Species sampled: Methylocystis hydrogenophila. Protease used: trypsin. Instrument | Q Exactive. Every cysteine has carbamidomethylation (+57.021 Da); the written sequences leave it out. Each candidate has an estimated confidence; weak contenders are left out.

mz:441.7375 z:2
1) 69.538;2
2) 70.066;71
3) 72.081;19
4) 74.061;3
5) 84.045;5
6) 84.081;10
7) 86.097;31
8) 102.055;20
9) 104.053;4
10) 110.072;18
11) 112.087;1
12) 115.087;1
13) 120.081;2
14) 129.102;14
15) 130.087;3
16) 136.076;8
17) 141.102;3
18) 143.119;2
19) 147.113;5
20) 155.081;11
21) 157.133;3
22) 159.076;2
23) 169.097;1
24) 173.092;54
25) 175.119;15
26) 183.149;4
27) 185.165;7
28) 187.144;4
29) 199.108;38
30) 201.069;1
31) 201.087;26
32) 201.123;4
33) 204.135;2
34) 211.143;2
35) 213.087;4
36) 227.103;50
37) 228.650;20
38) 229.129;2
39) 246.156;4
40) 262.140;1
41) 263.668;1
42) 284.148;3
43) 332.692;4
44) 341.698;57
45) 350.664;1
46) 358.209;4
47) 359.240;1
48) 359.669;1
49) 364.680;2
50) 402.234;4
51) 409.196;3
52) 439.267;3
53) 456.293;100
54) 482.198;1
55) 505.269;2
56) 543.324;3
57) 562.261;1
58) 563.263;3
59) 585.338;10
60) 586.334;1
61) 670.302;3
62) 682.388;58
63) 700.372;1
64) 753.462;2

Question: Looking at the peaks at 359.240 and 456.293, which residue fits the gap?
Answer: Here the gap is 97.053, a match for proline (P) with its residue mass of 97.053.

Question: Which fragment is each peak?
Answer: 175.119 [y1 +R]; 246.156 [y2 +A]; 359.240 [y3 +I]; 456.293 [y4 +P]; 228.650 [y4^2+]; 585.338 [y5 +E]; 682.388 [y6 +P]; 341.698 [y6^2+]; 201.087 [b2 +AE]; 229.129 [y2-NH3]; 439.267 [y4-NH3]; 332.692 [y6-H2O^2+]; 173.092 [a2]; 183.149 [int PI-CO]; 199.108 [int EP-CO]; 211.143 [int PI]; 227.103 [int EP]; 70.066 [imm P]; 84.045 [imm E-H2O]; 86.097 [imm L/I]; 102.055 [imm E]; 112.087 [imm R-NH3]

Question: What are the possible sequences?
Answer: AEPEPIAR
Est. probability: 99%

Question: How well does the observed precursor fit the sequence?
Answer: m/z (calc) = 441.7376; error = -0.3 ppm.

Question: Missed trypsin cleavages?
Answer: No.